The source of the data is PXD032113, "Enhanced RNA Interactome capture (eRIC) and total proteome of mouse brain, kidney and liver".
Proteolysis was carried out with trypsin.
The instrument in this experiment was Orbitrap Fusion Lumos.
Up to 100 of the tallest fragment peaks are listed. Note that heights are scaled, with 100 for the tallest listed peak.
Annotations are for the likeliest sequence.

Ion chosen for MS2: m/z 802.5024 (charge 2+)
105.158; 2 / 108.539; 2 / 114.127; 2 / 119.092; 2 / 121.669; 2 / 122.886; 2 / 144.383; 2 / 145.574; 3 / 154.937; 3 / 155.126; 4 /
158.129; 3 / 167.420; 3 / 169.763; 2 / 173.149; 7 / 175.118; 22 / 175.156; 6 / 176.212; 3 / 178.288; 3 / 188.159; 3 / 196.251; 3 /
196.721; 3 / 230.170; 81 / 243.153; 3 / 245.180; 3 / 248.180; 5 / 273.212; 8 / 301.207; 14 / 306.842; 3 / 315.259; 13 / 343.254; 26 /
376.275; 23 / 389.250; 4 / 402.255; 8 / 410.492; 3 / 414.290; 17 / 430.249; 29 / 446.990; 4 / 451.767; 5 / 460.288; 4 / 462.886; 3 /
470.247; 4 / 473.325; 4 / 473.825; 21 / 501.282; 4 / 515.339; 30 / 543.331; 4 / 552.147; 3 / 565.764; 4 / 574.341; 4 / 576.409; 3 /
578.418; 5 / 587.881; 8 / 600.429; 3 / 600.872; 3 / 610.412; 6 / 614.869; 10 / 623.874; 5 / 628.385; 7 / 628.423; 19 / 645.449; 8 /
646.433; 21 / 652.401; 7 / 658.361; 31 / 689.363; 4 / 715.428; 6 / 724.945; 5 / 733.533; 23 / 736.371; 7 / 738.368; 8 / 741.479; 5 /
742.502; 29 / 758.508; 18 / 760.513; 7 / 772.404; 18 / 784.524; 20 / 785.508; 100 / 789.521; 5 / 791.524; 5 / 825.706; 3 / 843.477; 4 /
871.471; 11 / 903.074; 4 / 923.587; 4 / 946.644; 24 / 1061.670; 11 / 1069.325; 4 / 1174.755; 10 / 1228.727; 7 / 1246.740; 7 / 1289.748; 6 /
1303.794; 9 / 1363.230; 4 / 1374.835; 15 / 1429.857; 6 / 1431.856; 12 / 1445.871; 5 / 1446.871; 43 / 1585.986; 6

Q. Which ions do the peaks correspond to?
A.
376.28	y1
733.53	y2
946.64	y4
473.83	y4++
1061.67	y5
1174.76	y6
587.88	y6++
1303.79	y7
652.40	y7++
301.21	b1
430.25	b2
543.33	b3
658.36	b4
772.40	b5
871.47	b6
1228.73	b7
614.87	b7++
273.21	a1
402.26	a2
515.34	a3
843.48	a6
230.17	tag ion

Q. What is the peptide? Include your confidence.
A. [TMT6plex]-AEIDNVK[TMT6plex]K[TMT6plex], firm, 99%

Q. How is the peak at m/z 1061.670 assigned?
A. You are looking at y5 at m/z 1061.670, which corresponds to the last 5 residues (DNVKK), charge 1+.

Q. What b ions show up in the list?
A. b1, b2, b3, b4, b5, b6 and b7.